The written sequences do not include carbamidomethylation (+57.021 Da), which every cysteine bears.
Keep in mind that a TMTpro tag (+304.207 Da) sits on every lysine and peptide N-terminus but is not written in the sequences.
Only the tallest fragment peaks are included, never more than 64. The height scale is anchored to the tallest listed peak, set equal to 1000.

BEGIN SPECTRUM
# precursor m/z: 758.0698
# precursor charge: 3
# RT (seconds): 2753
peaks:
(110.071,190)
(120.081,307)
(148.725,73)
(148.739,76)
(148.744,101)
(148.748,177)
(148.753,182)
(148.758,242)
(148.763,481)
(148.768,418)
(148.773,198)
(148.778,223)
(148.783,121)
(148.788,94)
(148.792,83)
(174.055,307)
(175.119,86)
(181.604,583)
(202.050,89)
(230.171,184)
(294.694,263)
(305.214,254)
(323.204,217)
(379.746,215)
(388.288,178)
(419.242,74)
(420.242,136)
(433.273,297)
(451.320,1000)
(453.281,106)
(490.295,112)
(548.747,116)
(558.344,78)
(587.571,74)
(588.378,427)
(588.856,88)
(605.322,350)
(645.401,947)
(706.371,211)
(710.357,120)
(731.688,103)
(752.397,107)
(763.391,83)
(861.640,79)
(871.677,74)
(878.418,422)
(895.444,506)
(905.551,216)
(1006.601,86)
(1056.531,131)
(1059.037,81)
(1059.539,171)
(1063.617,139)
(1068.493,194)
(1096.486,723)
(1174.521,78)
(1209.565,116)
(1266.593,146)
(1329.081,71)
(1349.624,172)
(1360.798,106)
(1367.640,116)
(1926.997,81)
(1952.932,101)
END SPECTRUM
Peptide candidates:
1. QGDTGDW[Dioxidation]IGTFLGHK (good, 90%)
Mods: dioxidation on W7
Molecular formula: C89[13C]14H156N22[15N]4O31
Matched intensity: 55%
Taxon: Mus musculus
Residues the ladder does not order: none
Fragment assignments:
110.071  imm. H
120.081  imm. F
294.694  y2^2+
305.214  tag ion
323.204  y3^2+
379.746  y4^2+
433.273  b1
451.320  y1
453.281  y5^2+
490.295  b2
588.378  y2
588.856  y8^2+
605.322  b3
645.401  y3
706.371  b4
752.397  precursor-17^3+
763.391  b5
878.418  b6
905.551  y5
1006.601  y6
1063.617  y7
1068.493  a7
1096.486  b7
1209.565  b8
1266.593  b9
1349.624  b10-18
1367.640  b10

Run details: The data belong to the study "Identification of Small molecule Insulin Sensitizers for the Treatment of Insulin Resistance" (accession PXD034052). The material is from Mus musculus. Recorded for this sample: multiplex: pooled TMTpro-16plex channels of mixed experimental conditions. Proteins were subjected to digestion with trypsin. Acquired on Orbitrap Eclipse with HCD.